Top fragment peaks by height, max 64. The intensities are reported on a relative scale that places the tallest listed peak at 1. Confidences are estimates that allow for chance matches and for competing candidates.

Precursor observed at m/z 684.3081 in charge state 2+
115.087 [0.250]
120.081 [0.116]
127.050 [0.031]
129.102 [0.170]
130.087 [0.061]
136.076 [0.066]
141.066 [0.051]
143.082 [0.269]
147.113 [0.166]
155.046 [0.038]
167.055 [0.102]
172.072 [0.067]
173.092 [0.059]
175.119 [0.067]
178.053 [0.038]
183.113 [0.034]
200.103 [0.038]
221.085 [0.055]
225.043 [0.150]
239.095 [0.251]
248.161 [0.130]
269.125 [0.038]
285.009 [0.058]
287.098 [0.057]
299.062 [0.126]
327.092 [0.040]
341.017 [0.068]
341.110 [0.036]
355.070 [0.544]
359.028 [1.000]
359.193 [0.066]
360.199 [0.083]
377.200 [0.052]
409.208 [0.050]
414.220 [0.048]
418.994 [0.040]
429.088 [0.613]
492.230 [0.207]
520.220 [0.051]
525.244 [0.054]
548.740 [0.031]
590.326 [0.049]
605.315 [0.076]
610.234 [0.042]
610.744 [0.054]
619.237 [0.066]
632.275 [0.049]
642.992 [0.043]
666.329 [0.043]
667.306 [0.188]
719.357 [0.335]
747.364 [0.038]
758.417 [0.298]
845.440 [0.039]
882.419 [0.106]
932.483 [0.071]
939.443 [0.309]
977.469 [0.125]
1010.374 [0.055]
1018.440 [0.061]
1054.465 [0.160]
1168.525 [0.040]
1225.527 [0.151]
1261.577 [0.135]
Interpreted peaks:
- y1, 147.113
- y2, 248.161
- y3, 377.200
- y4, 492.230
- y5, 605.315
- y6, 719.357
- y7, 882.419
- y8, 939.443
- y9, 1054.465
- y11, 1225.527
- b2, 143.082
- b3, 200.103
- y1-H2O, 129.102
- y1-NH3, 130.087
- y3-H2O, 359.193
- a2, 115.087
- int GND, 287.098
- imm(Y), 136.076
Top candidate: AAGNDGYNIDETK (confidence 99%)
Modifications: none
Theoretical neutral mass: 1366.6001 Da
Precursor error: +1.1 ppm
Explained intensity: 33%
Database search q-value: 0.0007
Neutral mass: 1366.602 Da
Specificity: one end was not made by the enzyme

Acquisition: In terms of species, the sample is from Flavobacterium johnsoniae. Conditions of this sample: strain: CJ1827 (streptomycin-resistant derivative of ATCC 17061); material: cell lysate; medium: Casitone Yeast Extract (CYE); extract: anti-GFP co-immunoprecipitation after DSSO cross-linking. The digesting enzyme was trypsin. The measurements were made on Q Exactive Plus. Fragment peaks have been charge-reduced to 1+ wherever their charge could be determined.